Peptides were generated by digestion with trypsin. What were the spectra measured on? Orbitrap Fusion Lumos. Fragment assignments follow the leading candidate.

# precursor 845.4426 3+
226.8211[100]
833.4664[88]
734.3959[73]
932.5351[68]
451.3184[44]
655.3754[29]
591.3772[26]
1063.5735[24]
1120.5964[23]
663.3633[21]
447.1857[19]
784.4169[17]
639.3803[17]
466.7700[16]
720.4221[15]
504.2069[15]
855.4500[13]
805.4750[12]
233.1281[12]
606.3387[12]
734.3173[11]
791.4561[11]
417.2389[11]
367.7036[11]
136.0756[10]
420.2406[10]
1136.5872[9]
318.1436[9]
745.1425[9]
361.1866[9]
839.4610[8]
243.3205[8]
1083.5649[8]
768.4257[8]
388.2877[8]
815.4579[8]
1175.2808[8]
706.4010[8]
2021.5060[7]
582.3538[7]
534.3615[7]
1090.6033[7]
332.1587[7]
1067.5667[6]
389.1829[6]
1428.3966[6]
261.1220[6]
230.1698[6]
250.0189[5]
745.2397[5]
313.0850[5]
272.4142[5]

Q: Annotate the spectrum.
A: 451.32: y1+ +K[TMTpro] | 655.38: y3+ +GM[Oxidation] | 784.42: y4+ +E | 855.45: y5+ +A | 1083.56: y7+ +DL | 420.24: b1+ +[TMTpro]-D | 606.34: b3+ +SV | 663.36: b4+ +G | 734.40: b5+ +A | 833.47: b6+ +V | 932.54: b7+ +V | 1063.57: b8+ +M | 1120.60: b9+ +G | 591.38: y3-CH4SO+ | 720.42: y4-CH4SO+ | 791.46: y5-CH4SO+ | 1090.60: y8-CH4SO+ | 1136.59: y8-H2O+ | 815.46: b6-H2O+ | 706.40: a5+ | 805.48: a6+ | 233.13: int(PY-CO) | 261.12: int(PY) | 318.14: int(GPY) | 332.16: int(PYA) | 389.18: int(GPYA) | 447.19: int(PYAD) | 136.08: imm Y

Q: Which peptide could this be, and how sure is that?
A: {"[TMTpro]-DSVGAVVMGPYADLAEGM[Oxidation]K[TMTpro]": "98%"}

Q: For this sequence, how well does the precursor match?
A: With a calculated m/z of 845.4424, the error comes to +0.2 ppm.

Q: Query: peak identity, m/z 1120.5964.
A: m/z 1120.5964, ion b9+, the first 9 residues (DSVGAVVMG), charge 1+.

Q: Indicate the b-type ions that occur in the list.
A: b1, b3, b4, b5, b6, b7, b8 and b9.